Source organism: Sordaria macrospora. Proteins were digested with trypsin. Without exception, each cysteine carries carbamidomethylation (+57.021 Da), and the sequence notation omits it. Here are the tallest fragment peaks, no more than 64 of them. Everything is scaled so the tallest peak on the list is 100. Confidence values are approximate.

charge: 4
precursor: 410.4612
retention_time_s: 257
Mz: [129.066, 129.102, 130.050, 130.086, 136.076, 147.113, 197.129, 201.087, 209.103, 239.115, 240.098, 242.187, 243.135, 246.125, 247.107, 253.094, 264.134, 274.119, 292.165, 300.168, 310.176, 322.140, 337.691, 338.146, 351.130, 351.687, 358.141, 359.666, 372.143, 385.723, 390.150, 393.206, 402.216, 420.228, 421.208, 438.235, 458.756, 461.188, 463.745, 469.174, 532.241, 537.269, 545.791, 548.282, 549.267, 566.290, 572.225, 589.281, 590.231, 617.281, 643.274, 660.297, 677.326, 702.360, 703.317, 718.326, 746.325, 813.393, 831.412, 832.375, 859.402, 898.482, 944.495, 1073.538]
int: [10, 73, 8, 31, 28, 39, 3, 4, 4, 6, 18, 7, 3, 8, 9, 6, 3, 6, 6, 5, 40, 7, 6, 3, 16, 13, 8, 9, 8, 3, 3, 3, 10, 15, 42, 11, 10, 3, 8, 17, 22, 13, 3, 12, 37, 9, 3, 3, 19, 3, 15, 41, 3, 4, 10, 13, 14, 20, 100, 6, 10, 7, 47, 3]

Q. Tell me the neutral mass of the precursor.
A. With 1.00728 as the proton mass, (m/z − 1.00728) × 4 = 1637.816 Da.

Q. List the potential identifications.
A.
- IKHDHAELEQQYK [0.99]

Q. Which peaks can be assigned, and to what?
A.
y1-H2O: 129.102
y1-NH3: 130.086
immonium Y: 136.076
y1: 147.113
int AE: 201.087
int HA: 209.103
b2: 242.187
int EL: 243.135
int HD: 253.094
y2-H2O: 292.165
y2: 310.176
int HAE: 338.146
b6++: 351.687
int HDH: 390.150
y3-NH3: 421.208
y3: 438.235
int HDHA: 461.188
b8-H2O++: 463.745
b9++: 537.269
y4-H2O: 548.282
y4-NH3: 549.267
y4: 566.290
y5-H2O: 677.326
b7-H2O: 813.393
b7: 831.412
b8: 944.495
b9: 1073.538